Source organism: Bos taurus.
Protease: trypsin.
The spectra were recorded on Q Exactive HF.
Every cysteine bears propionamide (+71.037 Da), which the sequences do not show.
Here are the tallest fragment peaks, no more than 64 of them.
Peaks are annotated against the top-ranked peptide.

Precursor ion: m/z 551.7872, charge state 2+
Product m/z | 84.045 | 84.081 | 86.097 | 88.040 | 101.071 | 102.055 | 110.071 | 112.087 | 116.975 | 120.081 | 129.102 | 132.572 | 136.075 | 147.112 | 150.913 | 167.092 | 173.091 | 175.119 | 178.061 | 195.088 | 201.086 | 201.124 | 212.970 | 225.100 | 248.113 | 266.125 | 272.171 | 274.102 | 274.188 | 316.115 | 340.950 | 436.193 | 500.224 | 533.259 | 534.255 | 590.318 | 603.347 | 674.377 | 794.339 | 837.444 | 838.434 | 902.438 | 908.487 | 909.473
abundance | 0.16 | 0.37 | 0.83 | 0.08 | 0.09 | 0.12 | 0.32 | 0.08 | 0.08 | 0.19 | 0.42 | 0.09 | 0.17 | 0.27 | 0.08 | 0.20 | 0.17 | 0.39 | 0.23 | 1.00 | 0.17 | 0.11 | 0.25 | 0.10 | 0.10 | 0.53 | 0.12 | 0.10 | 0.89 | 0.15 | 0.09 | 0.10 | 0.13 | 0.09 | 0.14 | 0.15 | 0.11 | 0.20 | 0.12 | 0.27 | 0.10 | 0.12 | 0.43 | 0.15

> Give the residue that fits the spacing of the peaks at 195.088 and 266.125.
It works out to 71.037, which fits alanine (A) (residue mass 71.037).

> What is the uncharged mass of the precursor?
Applying (m/z − 1.00728) × 2 yields 1101.560 Da.

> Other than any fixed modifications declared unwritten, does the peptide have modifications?
No, none to report.

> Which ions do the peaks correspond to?
y1 +R = 175.119 | y2 +V = 274.188 | y5 +ITD = 603.347 | y7 +YA = 837.444 | y8 +A = 908.487 | b2 +GH = 195.088 | b3 +A = 266.125 | b5 +YA = 500.224 | b3-H2O = 248.113 | a2 = 167.092 | immonium L/I = 86.097 | immonium D = 88.040 | immonium H = 110.071 | immonium R-NH3 = 112.087 | immonium Y = 136.075

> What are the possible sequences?
GHAYAITDVR
Confidence: 99%
Close rivals: none

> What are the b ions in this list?
b2, b3 and b5.